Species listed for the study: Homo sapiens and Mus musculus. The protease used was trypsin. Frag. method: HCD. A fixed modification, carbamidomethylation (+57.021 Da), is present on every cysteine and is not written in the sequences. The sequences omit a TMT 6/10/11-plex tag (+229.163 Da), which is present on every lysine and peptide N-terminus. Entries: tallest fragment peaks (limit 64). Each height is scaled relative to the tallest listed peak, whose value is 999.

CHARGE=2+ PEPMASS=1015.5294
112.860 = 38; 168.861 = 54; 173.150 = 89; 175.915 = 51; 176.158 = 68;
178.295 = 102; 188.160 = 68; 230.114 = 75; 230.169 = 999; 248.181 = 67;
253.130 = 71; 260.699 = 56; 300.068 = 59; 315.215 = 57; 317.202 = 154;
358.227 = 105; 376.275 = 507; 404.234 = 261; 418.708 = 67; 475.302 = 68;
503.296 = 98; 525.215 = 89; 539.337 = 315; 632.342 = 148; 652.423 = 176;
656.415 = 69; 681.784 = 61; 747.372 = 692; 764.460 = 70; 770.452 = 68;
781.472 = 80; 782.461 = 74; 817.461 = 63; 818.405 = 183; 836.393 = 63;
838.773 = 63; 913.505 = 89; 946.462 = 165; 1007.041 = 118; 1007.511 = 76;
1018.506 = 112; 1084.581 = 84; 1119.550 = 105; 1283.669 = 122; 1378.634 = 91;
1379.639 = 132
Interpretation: SSVEDAQATMELYK (confidence 99%)
Modifications: only the fixed ones | Calculated mass: 2029.0444 Da | Mass error: -0.1 ppm | Bonds covered: 11 of 13 | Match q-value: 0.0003 | Precursor neutral mass: 2029.044 Da | Termini: one end was not made by the enzyme
Peak identities: cleaved tag at 230.17; b1 at 317.20; y1 at 376.28; b2 at 404.23; a3 at 475.30; b3 at 503.30; y2 at 539.34; b4 at 632.34; y3 at 652.42; b5 at 747.37; y4 at 781.47; b6 at 818.41; b7 at 946.46; y7 at 1084.58; y9 at 1283.67; b11 at 1378.63; b11 iso1 at 1379.64